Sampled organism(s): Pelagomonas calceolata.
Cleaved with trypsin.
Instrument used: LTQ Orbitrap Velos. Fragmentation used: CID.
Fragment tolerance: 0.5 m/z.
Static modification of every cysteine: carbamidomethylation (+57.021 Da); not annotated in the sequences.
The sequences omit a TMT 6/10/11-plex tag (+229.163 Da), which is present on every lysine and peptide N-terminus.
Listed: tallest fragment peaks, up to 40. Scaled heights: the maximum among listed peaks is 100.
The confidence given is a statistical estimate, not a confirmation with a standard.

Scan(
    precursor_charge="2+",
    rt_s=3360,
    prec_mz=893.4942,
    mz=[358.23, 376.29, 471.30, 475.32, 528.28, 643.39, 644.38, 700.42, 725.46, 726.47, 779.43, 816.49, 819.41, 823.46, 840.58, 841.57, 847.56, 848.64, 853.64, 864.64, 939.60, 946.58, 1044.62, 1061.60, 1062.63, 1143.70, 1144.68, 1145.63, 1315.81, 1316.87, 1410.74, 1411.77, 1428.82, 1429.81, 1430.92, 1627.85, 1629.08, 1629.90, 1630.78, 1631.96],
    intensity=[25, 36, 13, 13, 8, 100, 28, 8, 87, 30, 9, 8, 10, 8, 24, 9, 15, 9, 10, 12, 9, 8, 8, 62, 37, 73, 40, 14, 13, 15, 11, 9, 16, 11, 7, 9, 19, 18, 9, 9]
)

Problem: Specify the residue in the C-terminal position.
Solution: Lysine [K].

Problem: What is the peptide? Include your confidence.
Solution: QLGDGFVDSYVK
P(correct): 99%

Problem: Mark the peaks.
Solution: 376.29 y1; 475.32 y2; 725.46 y4; 840.58 y5; 939.60 y6; 1143.70 y8; 1315.81 y10; 1428.82 y11; 358.23 b1; 471.30 b2; 528.28 b3; 643.39 b4; 700.42 b5; 847.56 b6; 946.58 b7; 1061.60 b8; 1410.74 b11; 823.46 y5-NH3; 1044.62 b8-NH3; 644.38 b4 isotope; 726.47 y4 isotope; 841.57 y5 isotope; 848.64 b6 isotope; 1062.63 b8 isotope; 1144.68 y8 isotope; 1429.81 y11 isotope

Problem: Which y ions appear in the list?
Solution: y1, y2, y4, y5, y6, y8, y10 and y11.

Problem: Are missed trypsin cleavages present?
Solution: The peptide contains none.

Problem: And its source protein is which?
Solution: Glutamine synthetase (PCAL00307_LOCUS20170, A0A7S4A623), residues 740 to 751.